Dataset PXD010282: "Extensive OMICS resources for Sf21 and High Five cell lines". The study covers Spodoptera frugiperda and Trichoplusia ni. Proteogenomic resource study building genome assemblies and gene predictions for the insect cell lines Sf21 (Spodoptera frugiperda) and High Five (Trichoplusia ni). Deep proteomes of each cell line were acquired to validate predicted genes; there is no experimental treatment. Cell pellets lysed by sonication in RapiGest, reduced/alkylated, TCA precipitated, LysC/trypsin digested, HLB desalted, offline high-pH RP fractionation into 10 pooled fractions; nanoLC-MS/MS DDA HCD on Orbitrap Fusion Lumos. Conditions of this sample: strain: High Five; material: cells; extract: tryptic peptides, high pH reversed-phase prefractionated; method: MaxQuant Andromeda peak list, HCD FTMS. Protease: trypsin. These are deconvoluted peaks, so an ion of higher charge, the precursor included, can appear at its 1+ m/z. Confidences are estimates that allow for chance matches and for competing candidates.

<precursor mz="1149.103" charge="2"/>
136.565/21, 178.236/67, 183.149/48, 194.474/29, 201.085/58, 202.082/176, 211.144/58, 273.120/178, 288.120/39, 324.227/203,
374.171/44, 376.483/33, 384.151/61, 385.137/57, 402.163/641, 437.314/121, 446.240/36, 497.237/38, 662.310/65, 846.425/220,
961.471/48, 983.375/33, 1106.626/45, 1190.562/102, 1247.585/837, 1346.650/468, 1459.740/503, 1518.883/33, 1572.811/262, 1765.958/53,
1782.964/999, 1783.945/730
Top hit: NSAEIPIILVGTQDAISESSPR
Chance of being right: 0.99
Lower-ranked matches: nothing close
Monoisotopic mass: 2296.1911 Da
Backbone bonds with an ion: 13 of 21
Observed mass: 2296.191 Da
Order not fixed by the main ion series: N1-S2, P6-I7, T12-Q13, A15-I16, S17-E18, S19-R22
Marked peaks:
136.565/21 = ?, 178.236/67 = ?, 183.149/48 = int(IP-CO), 194.474/29 = ?, 201.085/58 = int(AE), 202.082/176 = b2, 211.144/58 = int(IP), 273.120/178 = b3, 288.120/39 = int(SAE), 324.227/203 = int(IPI),
374.171/44 = ?, 376.483/33 = ?, 384.151/61 = b4-H2O, 385.137/57 = b4-NH3, 402.163/641 = b4, 437.314/121 = int(IPII), 446.240/36 = y4, 497.237/38 = b5-H2O, 662.310/65 = y6, 846.425/220 = y8,
961.471/48 = y9, 983.375/33 = ?, 1106.626/45 = ?, 1190.562/102 = y11, 1247.585/837 = y12, 1346.650/468 = y13, 1459.740/503 = y14, 1518.883/33 = ?, 1572.811/262 = y15, 1765.958/53 = ?,
1782.964/999 = y17, 1783.945/730 = ?